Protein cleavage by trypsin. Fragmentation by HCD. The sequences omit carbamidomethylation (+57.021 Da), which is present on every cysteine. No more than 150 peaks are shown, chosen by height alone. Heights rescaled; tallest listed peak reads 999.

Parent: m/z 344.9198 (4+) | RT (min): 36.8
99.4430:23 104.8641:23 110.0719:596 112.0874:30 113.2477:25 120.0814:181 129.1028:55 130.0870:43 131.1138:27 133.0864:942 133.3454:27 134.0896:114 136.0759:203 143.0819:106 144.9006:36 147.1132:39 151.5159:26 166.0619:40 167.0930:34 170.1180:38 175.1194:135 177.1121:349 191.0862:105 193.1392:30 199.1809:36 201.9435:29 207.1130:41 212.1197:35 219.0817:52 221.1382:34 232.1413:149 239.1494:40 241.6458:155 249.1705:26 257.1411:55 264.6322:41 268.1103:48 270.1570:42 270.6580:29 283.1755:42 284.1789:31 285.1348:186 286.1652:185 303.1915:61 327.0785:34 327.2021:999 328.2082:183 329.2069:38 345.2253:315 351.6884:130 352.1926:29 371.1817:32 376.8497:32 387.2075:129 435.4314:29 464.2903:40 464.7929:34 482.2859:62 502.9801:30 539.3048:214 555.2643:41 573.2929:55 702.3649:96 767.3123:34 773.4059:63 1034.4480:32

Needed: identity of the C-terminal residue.
R = arginine.

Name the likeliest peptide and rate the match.
- TFHSMAYGHIGR: 0.99

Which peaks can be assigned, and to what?
175.12 y1; 232.14 y2; 482.29 y4; 241.65 y4²⁺; 539.30 y5; 270.16 y5²⁺; 702.36 y6; 351.69 y6²⁺; 773.41 y7; 387.21 y7²⁺; 376.85 y10³⁺; 110.07 immonium H; 112.09 immonium R-NH3; 120.08 immonium F; 136.08 immonium Y; 270.66 y5²⁺ isotope; 352.19 y6²⁺ isotope

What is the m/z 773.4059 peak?
At m/z 773.4059: y7, corresponding to the last 7 residues (AYGHIGR), charge 1+.

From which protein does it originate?
F-box DNA helicase 1 (FBH1, Q8NFZ0), residues 510 to 521.